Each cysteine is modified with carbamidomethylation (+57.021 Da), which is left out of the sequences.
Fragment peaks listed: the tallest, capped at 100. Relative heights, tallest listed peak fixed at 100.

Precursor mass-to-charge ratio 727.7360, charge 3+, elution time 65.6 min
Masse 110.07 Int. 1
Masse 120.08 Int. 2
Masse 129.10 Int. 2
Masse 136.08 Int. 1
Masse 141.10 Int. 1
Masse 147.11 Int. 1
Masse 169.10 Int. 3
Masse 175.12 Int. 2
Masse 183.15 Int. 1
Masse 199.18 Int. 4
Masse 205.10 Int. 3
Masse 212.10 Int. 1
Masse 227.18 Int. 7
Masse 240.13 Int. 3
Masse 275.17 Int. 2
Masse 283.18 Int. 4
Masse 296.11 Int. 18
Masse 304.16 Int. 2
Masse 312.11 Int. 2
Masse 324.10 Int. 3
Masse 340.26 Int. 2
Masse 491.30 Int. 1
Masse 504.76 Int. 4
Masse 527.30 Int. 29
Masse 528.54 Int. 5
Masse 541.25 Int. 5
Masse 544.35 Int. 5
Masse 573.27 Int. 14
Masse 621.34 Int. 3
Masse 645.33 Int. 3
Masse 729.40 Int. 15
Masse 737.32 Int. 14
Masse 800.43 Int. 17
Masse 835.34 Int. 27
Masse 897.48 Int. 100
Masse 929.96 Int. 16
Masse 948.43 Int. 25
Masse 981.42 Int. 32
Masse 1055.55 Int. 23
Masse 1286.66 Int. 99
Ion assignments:
897.48 → y9
527.30 → y5
1055.55 → y11
800.43 → y8
227.18 → b2
199.18 → a2
240.13 → APA internal
340.26 → b3
175.12 → y1
120.08 → imm(F)
Call: LLIFVAPAATEGTPATTPAPSR - highly likely, 90%
Modifications: none | Elemental formula: C99H161N25O30 | Monoisotopic mass: 2180.1841 Da | Precursor error: +0.9 ppm | Bond coverage: 7 of 21 | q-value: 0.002 | Taxon: Chlamydomonas reinhardtii | Measured neutral mass: 2180.186 Da

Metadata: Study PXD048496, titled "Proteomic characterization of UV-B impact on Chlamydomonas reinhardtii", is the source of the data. Sample organism: Chlamydomonas reinhardtii. Experimental condition: material: cells, membrane-enriched pellet; treatment: UV-B; time: 16 h; medium: High Salt Medium. Proteins were proteolysed with trypsin. Which instrument? Q Exactive HF.